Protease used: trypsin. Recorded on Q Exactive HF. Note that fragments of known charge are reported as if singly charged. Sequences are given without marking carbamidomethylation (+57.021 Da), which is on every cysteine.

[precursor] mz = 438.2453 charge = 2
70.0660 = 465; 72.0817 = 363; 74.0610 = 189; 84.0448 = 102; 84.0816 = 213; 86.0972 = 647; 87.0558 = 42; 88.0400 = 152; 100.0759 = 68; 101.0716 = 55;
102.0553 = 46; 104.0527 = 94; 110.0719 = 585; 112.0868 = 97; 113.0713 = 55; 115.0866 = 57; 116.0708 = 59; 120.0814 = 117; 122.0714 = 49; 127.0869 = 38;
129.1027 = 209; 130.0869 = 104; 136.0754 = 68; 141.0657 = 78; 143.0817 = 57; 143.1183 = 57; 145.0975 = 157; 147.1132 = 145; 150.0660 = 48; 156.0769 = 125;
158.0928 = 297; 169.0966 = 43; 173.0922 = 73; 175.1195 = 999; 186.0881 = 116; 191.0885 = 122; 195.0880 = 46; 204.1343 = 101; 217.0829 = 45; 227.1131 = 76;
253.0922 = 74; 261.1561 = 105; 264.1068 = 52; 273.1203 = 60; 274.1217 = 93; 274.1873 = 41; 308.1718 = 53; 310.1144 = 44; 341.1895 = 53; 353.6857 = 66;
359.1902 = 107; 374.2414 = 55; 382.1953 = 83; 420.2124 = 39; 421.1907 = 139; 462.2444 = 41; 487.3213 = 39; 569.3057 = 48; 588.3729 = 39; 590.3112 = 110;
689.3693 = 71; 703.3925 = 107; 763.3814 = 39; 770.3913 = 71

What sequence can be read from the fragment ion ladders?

Taking the precursor at m/z 438.2453 with its charge of 2+, we get a neutral mass of 874.476 Da.

y ladder, starting at 19.018 for water plus a proton, read from the C-terminus:
y1 147.1132: +128.0954 = K
y2 204.1343: +57.0211 = G
y3 261.1561: +57.0218 = G
y4 374.2414: +113.0853 = L/I
y5 487.3213: +113.0799 = L/I
y6 588.3729: +101.0516 = T
y7 703.3925: +115.0196 = D
Last y -> MH+ (whole peptide): 172.09 = a gap that fits A + T (order open)

Reading, N- to C-terminus: [gap 172.09]DTLLGGK (unresolved stretches are given as masses). I and L are not distinguished.

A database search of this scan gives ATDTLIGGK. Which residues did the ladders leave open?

AT weighs 172.085, for the gap of 172.09.
Calculated mass 874.476 Da; observed 874.476 Da.

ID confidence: 99%
What each peak is:
* 147.1132 = y1 +K
* 204.1343 = y2 +G
* 261.1561 = y3 +G
* 374.2414 = y4 +I
* 487.3213 = y5 +L
* 588.3729 = y6 +T
* 703.3925 = y7 +D
* 173.0922 = b2 +AT
* 129.1027 = y1-H2O
* 130.0869 = y1-NH3
* 145.0975 = a2
* 74.0610 = T immonium
* 84.0816 = K-NH3 immonium
* 86.0972 = L/I immonium
* 88.0400 = D immonium